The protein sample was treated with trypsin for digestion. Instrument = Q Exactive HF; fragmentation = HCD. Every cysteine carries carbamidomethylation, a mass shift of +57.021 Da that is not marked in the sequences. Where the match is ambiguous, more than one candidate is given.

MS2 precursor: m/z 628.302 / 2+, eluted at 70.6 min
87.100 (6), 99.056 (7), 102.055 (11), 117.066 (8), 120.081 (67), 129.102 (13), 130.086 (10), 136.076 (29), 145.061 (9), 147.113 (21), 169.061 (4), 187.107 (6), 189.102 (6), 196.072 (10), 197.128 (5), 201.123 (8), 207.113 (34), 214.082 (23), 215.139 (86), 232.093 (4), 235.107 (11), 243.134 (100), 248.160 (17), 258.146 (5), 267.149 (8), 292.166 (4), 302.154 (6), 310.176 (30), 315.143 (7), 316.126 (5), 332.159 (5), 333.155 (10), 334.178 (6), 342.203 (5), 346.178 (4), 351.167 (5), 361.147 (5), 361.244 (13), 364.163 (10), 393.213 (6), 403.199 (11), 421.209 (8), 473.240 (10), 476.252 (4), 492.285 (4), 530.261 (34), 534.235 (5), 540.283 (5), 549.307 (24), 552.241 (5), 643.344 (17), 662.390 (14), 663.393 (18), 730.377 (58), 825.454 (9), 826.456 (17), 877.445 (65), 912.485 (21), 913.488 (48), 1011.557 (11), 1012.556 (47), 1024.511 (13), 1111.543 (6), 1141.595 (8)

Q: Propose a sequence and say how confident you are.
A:
1) GSSFFSLGYYK	very high, 99%

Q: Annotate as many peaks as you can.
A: 120.081 -> imm. F, 877.445 -> y7, 730.377 -> y6, 530.261 -> y4, 310.176 -> y2, 136.076 -> imm. Y, 214.082 -> b3-H2O, 147.113 -> y1, 643.344 -> y5, 129.102 -> y1-H2O, 1024.511 -> y8, 473.240 -> y3, 130.086 -> y1-NH3, 145.061 -> b2, 421.209 -> int SLGY, 117.066 -> a2, 1111.543 -> y9, 334.178 -> int LGY, 361.147 -> b4-H2O, 258.146 -> int SLG, 232.093 -> b3, 292.166 -> y2-H2O
Probable co-eluting peptide: LEVSYLGMITK, 2+, precursor 627.34. Ions: 243.134 -> b2, 248.160 -> y2, 342.203 -> b3, 361.244 -> y3, 492.285 -> y4, 549.307 -> y5, 662.390 -> y6, 825.454 -> y7, 912.485 -> y8, 1011.557 -> y9